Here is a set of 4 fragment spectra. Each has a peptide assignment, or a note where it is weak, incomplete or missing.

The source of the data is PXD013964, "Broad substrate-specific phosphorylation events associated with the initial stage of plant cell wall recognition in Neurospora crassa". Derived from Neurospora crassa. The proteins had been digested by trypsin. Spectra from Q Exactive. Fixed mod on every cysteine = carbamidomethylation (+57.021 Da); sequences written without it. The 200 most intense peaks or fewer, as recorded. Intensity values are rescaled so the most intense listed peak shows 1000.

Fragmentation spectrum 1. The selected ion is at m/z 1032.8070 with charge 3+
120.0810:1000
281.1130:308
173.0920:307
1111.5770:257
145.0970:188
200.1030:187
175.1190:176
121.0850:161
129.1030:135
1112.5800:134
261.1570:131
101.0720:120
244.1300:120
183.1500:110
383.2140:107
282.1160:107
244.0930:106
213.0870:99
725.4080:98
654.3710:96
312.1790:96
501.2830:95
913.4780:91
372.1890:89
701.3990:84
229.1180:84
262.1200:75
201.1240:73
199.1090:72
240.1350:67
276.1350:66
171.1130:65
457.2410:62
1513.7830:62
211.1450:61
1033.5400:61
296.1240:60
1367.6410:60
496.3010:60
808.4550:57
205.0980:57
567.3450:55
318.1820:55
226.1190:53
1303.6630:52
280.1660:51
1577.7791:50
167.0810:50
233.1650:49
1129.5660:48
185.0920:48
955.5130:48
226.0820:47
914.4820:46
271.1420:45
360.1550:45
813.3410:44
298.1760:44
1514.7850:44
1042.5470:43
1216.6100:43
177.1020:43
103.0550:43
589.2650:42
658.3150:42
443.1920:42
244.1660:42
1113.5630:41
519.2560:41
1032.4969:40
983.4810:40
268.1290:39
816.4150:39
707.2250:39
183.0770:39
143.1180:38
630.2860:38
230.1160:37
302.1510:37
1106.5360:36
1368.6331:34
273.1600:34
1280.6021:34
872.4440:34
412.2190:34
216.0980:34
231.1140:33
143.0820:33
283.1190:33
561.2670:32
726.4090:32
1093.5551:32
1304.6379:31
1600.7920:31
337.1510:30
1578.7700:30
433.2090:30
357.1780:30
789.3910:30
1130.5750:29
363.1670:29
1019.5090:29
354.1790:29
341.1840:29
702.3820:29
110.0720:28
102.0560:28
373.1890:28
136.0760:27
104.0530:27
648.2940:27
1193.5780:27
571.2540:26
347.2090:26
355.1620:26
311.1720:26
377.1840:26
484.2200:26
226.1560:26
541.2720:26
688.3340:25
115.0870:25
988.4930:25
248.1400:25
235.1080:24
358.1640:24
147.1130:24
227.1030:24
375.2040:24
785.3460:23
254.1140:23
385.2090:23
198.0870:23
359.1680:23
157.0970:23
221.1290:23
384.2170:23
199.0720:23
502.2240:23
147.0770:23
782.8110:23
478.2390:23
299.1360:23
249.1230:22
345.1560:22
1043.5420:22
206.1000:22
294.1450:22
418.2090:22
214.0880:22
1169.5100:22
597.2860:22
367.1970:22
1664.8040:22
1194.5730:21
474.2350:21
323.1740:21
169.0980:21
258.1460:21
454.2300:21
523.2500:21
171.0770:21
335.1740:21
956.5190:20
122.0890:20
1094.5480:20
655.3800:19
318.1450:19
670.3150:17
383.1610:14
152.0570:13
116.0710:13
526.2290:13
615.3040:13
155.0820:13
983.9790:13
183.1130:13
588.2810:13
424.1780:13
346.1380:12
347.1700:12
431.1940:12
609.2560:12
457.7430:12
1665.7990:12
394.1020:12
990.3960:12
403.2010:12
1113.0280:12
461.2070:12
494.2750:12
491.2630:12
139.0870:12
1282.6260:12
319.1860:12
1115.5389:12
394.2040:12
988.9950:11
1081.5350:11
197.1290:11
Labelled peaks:
- 101.0720: Imm-Q
- 104.0530: Imm-M
- 110.0720: Imm-H
- 120.0810: Imm-F
- 121.0850: Imm-F isotope
- 122.0890: Imm-F 2nd isotope
- 145.0970: a2
- 155.0820: b2-H2O
- 173.0920: b2
- 175.1190: y1
- 226.1190: b3-H2O
- 230.1160: int(ASA)
- 244.1300: b3
- 271.1420: int(AAQ)
- 280.1660: int(PIS-H2O)
- 298.1760: int(PIS)
- 312.1790: y2
- 345.1560: int(QFS-H2O)
- 347.1700: int(AQF)
- 354.1790: b4-H2O
- 355.1620: b4-NH3
- 363.1670: int(QFS)
- 372.1890: b4
- 373.1890: b4 isotope
- 377.1840: int(TFQ)
- 383.2140: y3
- 384.2170: y3 isotope
- 385.2090: int(PISS)
- 418.2090: int(AAQF)
- 433.2090: int(PSTF)
- 491.2630: a5
- 496.3010: y4
- 519.2560: b5
- 561.2670: int(PSTFQ)
- 588.2810: b6-H2O
- 589.2650: b6-NH3
- 597.2860: y11^2
- 654.3710: y6
- 655.3800: y6 isotope
- 688.3340: b7-NH3
- 725.4080: y7
- 726.4090: y7 isotope
- 789.3910: y15^2
- 872.4440: y8
- 955.5130: y9-CH4SO
- 956.5190: y9-CH4SO isotope
- 1019.5090: y9
- 1042.5470: y10-CH4SO
- 1043.5420: y10-CH4SO isotope
- 1106.5360: y10
- 1193.5780: y11
- 1194.5730: y11 isotope
- 1216.6100: y12-CH4SO
- 1280.6021: y12
- 1367.6410: y13
- 1368.6331: y13 isotope
- 1513.7830: y15-CH4SO
- 1514.7850: y15-CH4SO isotope
- 1577.7791: y15
- 1578.7700: y15 isotope
Putative peptide: TAAQFSVSPSTFQS(ph)PISSSSFM(ox)ASALAHR
Assignment confidence: 50%
Runners-up: TAAQFSVS(ph)PSTFQSPISSSSFM(ox)ASALAHR, probability 35%; TAAQFSVSPS(ph)TFQSPISSSSFM(ox)ASALAHR, probability 5%
The peaks do not settle the modification site.

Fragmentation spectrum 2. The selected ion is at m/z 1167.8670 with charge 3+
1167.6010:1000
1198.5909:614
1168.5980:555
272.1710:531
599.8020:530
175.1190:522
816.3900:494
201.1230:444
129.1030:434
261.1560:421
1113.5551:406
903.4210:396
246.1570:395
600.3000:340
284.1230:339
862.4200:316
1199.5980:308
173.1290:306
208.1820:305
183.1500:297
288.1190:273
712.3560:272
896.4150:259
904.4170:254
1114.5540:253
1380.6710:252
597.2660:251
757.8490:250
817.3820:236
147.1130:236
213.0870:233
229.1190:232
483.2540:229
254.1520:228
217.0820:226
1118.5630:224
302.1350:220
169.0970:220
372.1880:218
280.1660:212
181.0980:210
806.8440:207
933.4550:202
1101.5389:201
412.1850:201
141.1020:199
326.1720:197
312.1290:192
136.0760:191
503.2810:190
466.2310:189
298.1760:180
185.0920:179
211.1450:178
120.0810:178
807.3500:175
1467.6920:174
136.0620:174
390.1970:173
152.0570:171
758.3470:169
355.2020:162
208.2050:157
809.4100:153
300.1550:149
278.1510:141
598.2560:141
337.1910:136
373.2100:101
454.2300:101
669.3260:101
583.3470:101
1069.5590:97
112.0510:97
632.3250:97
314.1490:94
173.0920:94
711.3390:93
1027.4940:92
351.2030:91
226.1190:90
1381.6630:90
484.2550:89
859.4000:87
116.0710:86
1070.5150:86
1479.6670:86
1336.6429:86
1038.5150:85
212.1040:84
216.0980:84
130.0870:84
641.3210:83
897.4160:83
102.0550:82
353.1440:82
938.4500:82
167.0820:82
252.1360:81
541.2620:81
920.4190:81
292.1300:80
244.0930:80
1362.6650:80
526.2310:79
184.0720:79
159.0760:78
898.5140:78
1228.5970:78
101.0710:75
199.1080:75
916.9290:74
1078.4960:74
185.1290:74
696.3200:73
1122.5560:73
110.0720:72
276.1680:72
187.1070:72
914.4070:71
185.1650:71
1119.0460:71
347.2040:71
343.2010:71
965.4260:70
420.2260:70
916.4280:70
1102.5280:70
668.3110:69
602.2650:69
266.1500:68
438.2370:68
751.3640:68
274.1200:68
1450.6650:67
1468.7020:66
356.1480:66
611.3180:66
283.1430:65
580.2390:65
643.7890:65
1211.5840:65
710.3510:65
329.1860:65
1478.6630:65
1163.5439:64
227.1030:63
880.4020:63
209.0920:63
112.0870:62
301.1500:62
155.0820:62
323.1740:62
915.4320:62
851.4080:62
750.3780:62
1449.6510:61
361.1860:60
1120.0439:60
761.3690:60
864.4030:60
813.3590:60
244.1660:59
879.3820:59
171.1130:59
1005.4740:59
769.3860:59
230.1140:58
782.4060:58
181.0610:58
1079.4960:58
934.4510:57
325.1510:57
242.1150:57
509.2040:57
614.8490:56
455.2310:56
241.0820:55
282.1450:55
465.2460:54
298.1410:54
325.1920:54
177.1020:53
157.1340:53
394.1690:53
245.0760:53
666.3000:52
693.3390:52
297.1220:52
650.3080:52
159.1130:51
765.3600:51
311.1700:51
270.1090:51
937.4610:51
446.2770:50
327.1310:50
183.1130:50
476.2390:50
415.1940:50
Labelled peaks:
- 101.0710: Imm-Q
- 102.0550: Imm-E
- 129.1030: y1-H2O
- 130.0870: y1-NH3
- 147.1130: y1
- 201.1230: a2
- 229.1190: b2
- 261.1560: y2
- 266.1500: int(PPA)
- 270.1090: int(TGE-H2O)
- 282.1450: b3-H2O
- 283.1430: int(NAP)
- 284.1230: int(DAP)
- 288.1190: int(TGE)
- 300.1550: b3
- 302.1350: int(ATE)
- 314.1490: int(AQN)
- 326.1720: int(PLD)
- 343.2010: int(QLT)
- 372.1880: y3-H2O
- 390.1970: y3
- 412.1850: int(PDAQ)
- 438.2370: int(PPAAT)
- 454.2300: int(PLDQ)
- 455.2310: int(PLDQ) isotope
- 503.2810: y4
- 541.2620: int(PLDQS)
- 597.2660: int(PDAQNA)
- 599.8020: y11^2
- 600.3000: y11^2 isotope
- 632.3250: y5
- 641.3210: y12-H3PO4^2
- 669.3260: int(PLDQSQ)
- 711.3390: b7
- 761.3690: y6
- 862.4200: y7
- 879.3820: b9-NH3
- 896.4150: b9
- 897.4160: b9 isotope
- 915.4320: y8-H2O
- 916.4280: y8-NH3
- 933.4550: y8
- 934.4510: y8 isotope
- 1101.5389: y10
- 1198.5909: y11
- 1199.5980: y11 isotope
- 1450.6650: y13
Putative peptide: IDAPDAQNAPLDQSQLTGESAT(ph)PPAATEEIENK
Assignment confidence: 65%
Runners-up: IDAPDAQNAPLDQSQLTGES(ph)ATPPAATEEIENK, probability 15%; IDAPDAQNAPLDQSQLT(ph)GESATPPAATEEIENK, probability 5%; other, probability 15%
The peaks do not settle the modification site.

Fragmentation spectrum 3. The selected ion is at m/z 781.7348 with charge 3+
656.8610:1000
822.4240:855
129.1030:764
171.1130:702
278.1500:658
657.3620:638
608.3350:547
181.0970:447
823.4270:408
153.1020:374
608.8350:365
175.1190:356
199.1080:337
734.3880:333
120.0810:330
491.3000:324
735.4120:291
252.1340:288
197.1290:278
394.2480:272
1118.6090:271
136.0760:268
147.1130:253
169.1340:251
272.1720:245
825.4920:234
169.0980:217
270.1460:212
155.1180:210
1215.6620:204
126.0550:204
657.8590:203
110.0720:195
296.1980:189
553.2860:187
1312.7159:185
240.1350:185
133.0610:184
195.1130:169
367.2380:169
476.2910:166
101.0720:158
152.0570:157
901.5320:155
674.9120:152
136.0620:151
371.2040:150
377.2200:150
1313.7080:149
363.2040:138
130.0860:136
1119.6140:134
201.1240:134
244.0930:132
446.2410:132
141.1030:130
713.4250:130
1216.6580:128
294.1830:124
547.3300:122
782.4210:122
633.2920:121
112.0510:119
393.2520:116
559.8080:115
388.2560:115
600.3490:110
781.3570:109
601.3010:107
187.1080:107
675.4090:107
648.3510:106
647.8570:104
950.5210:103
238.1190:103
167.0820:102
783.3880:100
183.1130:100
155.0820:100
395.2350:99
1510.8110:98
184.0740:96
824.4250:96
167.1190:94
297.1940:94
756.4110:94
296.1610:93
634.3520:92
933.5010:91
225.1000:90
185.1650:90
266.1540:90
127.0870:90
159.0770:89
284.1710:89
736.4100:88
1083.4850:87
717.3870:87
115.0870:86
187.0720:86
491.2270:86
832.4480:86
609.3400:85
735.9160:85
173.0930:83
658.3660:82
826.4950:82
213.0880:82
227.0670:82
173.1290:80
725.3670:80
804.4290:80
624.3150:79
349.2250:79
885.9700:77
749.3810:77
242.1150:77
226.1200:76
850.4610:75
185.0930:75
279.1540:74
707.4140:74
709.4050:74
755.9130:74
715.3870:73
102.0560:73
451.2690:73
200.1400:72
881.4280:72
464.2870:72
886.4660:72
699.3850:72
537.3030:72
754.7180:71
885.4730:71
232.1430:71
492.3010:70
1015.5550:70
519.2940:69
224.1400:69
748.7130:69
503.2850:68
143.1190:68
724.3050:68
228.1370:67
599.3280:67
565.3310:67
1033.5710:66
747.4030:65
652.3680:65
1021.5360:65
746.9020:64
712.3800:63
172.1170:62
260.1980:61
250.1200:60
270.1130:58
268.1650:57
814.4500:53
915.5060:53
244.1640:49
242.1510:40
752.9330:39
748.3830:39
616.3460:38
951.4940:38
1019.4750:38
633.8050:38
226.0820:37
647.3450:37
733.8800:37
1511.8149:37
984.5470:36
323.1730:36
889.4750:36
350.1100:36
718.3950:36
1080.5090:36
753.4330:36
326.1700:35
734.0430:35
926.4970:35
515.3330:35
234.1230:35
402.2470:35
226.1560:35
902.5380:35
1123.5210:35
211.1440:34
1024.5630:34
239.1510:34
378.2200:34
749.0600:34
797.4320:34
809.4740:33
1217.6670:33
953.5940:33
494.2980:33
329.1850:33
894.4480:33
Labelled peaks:
- 110.0720: Imm-H
- 141.1030: int(PA-CO)
- 155.0820: int(TA-H2O)
- 167.0820: int(PS-H2O)
- 167.1190: int(PP-CO)
- 169.0980: int(PA)
- 169.1340: int(PV-CO)
- 171.1130: a2
- 172.1170: a2 isotope
- 173.0930: int(TA)
- 175.1190: y1
- 181.0970: b2-H2O
- 185.0930: int(PS)
- 195.1130: int(PP)
- 197.1290: int(PV)
- 199.1080: b2
- 200.1400: int(AK)
- 225.1000: int(SH)
- 226.1560: int(KP)
- 232.1430: y2
- 252.1340: int(PTA-H2O)
- 268.1650: a3
- 270.1460: int(PTA)
- 278.1500: b3-H2O
- 279.1540: b3-H2O isotope
- 294.1830: int(PPV)
- 296.1610: b3
- 296.1980: int(PVV)
- 297.1940: int(PAK)
- 363.2040: int(PPPA)
- 377.2200: b4-H2O
- 378.2200: b4-H2O isotope
- 393.2520: int(PPVV)
- 394.2480: int(PPAK)
- 464.2870: int(PPVVA)
- 476.2910: b5-H2O
- 491.3000: int(PPPAK)
- 492.3010: int(PPPAK) isotope
- 494.2980: b5
- 547.3300: b6-H2O
- 553.2860: y5
- 559.8080: y11^2
- 565.3310: b6
- 599.3280: y12-H2O^2
- 608.3350: y12^2
- 608.8350: y12^2 isotope
- 609.3400: y12^2 2nd isotope
- 634.3520: b7-H3PO4
- 647.8570: y13-H2O^2
- 648.3510: y13-NH3^2
- 656.8610: y13^2
- 657.3620: y13^2 isotope
- 657.8590: y13^2 2nd isotope
- 658.3660: y13^2 3rd isotope
- 725.3670: y7
- 735.4120: b8-H3PO4
- 736.4100: b8-H3PO4 isotope
- 746.9020: y15-H2O^2
- 747.4030: y15-NH3^2
- 755.9130: y15^2
- 756.4110: y15^2 isotope
- 797.4320: y16-H2O^2
- 822.4240: y8
- 823.4270: y8 isotope
- 824.4250: y8 2nd isotope
- 881.4280: y17-NH3^2
- 933.5010: b10-H3PO4
- 950.5210: y9
- 1118.6090: y11
- 1119.6140: y11 isotope
- 1215.6620: y12
- 1216.6580: y12 isotope
- 1217.6670: y12 2nd isotope
- 1312.7159: y13
- 1313.7080: y13 isotope
- 1510.8110: y15
- 1511.8149: y15 isotope
Putative peptide: TPPVVAS(ph)TPTPPPAKPTAPSHGR
Assignment confidence: 50%
Runners-up: TPPVVAST(ph)PTPPPAKPTAPSHGR, probability 45%
The peaks do not settle the modification site.

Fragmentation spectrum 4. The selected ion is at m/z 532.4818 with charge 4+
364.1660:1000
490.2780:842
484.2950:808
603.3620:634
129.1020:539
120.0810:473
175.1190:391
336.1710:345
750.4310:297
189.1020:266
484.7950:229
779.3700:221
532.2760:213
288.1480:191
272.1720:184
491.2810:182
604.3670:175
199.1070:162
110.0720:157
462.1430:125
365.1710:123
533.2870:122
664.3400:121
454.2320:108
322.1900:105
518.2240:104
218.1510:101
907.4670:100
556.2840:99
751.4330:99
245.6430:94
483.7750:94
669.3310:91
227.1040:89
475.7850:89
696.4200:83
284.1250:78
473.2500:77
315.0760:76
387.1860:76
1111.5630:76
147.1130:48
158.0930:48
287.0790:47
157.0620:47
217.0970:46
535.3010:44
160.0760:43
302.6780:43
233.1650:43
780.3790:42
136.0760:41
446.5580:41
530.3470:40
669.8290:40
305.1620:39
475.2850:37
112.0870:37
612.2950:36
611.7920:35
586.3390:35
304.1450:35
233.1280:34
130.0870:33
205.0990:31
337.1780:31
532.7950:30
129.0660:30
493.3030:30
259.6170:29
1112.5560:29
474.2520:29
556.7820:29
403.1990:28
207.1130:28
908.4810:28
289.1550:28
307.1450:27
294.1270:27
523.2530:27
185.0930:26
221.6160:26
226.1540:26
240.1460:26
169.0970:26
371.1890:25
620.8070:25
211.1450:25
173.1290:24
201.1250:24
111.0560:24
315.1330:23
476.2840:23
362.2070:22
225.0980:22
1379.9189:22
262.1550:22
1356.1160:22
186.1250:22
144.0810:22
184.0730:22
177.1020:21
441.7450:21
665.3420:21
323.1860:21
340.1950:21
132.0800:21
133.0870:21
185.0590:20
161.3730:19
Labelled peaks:
- 112.0870: Imm-R-NH3
- 120.0810: Imm-F
- 158.0930: y1-NH3
- 175.1190: y1
- 259.6170: b4-H3PO4^2
- 284.1250: int(PEG)
- 288.1480: b2
- 305.1620: y2-NH3
- 322.1900: y2
- 371.1890: y9^3
- 446.5580: y11^3
- 454.2320: y7^2
- 518.2240: b4-H3PO4
- 535.3010: y4
- 556.2840: y9^2
- 556.7820: y9^2 isotope
- 611.7920: y10-H2O^2
- 612.2950: y10-NH3^2
- 620.8070: y10^2
- 664.3400: y5
- 665.3420: y5 isotope
- 669.3310: y11^2
- 669.8290: y11^2 isotope
- 779.3700: y6
- 780.3790: y6 isotope
- 907.4670: y7
- 1111.5630: y9
Putative peptide: RMT(ph)M(ox)SSPEGFKDENVFR
Assignment confidence: 35%
Runners-up: RM(ox)T(ph)MSSPEGFKDENVFR, probability 30%; RMTM(ox)SS(ph)PEGFKDENVFR, probability 25%; RMTM(ox)S(ph)SPEGFKDENVFR, probability 5%
The peaks do not settle the modification site.